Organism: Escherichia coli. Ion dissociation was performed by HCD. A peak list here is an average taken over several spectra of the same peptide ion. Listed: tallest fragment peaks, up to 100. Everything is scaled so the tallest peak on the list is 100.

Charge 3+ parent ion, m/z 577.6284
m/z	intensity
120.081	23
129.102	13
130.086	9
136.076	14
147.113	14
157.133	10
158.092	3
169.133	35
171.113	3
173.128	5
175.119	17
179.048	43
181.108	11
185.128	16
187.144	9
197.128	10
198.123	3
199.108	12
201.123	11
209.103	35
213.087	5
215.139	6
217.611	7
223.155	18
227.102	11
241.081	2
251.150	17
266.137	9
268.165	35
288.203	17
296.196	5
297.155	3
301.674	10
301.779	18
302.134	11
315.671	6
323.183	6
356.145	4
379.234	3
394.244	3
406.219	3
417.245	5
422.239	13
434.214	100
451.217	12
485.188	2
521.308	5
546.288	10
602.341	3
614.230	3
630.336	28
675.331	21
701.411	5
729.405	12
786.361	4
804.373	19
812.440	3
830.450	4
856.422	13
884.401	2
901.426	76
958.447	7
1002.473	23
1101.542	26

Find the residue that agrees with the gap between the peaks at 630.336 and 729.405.
The spacing of 99.069 matches valine (V), whose residue mass is 99.068.

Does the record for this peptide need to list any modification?
No, there is none to report.

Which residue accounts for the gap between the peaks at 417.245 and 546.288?
That is a gap of 129.043, so it matches glutamate (E) (residue mass 129.043).

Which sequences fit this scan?
HAPQPVVTPEEEELR, 0.99

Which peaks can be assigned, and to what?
{"175.119": "y1", "288.203": "y2", "417.245": "y3", "546.288": "y4", "675.331": "y5", "804.373": "y6", "901.426": "y7", "451.217": "y7++", "1002.473": "y8", "1101.542": "y9", "209.103": "b2", "434.214": "b4", "217.611": "b4++", "266.137": "b5++", "630.336": "b6", "315.671": "b6++", "729.405": "b7", "830.450": "b8", "158.092": "y1-NH3", "786.361": "y6-H2O", "884.401": "y7-NH3", "812.440": "b8-H2O", "181.108": "a2", "406.219": "a4", "602.341": "a6", "701.411": "a7", "169.133": "int. PV-CO", "171.113": "int. TP-CO", "173.128": "int. VT-CO", "197.128": "int. PV", "199.108": "int. TP", "201.123": "int. VT", "227.102": "int. PE", "296.196": "int. PVV", "297.155": "int. APQ", "356.145": "int. PEE", "422.239": "int. PQPV", "485.188": "int. PEEE", "521.308": "int. PQPVV", "614.230": "int. PEEEE"}

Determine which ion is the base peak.
The annotation at m/z 434.214 is b4, which stands for the first 4 residues (HAPQ), charge 1+.